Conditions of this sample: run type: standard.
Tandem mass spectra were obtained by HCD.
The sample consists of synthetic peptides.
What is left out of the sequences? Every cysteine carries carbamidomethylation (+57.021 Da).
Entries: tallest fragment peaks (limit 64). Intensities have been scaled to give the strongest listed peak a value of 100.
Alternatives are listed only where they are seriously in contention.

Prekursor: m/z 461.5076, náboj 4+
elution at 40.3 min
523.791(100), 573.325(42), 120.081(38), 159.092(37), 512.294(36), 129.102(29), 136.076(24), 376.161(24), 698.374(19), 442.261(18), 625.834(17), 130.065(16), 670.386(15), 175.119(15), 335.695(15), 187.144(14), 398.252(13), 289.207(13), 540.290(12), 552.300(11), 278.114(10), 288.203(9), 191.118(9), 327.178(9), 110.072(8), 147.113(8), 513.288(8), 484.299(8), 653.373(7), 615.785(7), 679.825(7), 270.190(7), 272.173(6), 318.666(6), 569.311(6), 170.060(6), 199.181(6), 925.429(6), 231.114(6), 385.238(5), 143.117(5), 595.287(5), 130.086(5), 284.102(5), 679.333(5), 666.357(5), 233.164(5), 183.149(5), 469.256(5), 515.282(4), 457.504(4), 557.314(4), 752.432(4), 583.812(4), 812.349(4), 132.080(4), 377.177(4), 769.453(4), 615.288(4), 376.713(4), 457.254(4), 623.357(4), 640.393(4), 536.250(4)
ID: RLQNWVYNVLERPR (99%)
Theoretical neutral mass: 1842.0013 Da
Mass error: +0.0 ppm
Share of listed intensity explained: 52%
Peaks accounted for:
523.791(100) "y8++", 573.325(42) "y9++", 120.081(38) "?", 159.092(37) "imm(W)", 512.294(36) "b4", 129.102(29) "?", 136.076(24) "imm(Y)", 376.161(24) "?", 698.374(19) "b5", 442.261(18) "y7++", 625.834(17) "?", 130.065(16) "?", 670.386(15) "?", 175.119(15) "y1", 335.695(15) "?", 187.144(14) "?", 398.252(13) "b3", 289.207(13) "?", 540.290(12) "y4-NH3", 552.300(11) "?", 278.114(10) "YN internal", 288.203(9) "?", 191.118(9) "b3-NH3++", 327.178(9) "?", 110.072(8) "?", 147.113(8) "?", 513.288(8) "?", 484.299(8) "a4", 653.373(7) "y5-NH3", 615.785(7) "?", 679.825(7) "?", 270.190(7) "b2", 272.173(6) "y2", 318.666(6) "?", 569.311(6) "?", 170.060(6) "?", 199.181(6) "?", 925.429(6) "?", 231.114(6) "?", 385.238(5) "y6++", 143.117(5) "?", 595.287(5) "?", 130.086(5) "?", 284.102(5) "?", 679.333(5) "?", 666.357(5) "y10++", 233.164(5) "?", 183.149(5) "?", 469.256(5) "?", 515.282(4) "y8-NH3++", 457.504(4) "precursor-NH3++++ iso1", 557.314(4) "y4", 752.432(4) "y6-NH3", 583.812(4) "?", 812.349(4) "?", 132.080(4) "?", 377.177(4) "?", 769.453(4) "?", 615.288(4) "?", 376.713(4) "?", 457.254(4) "precursor-NH3++++", 623.357(4) "?", 640.393(4) "?", 536.250(4) "?"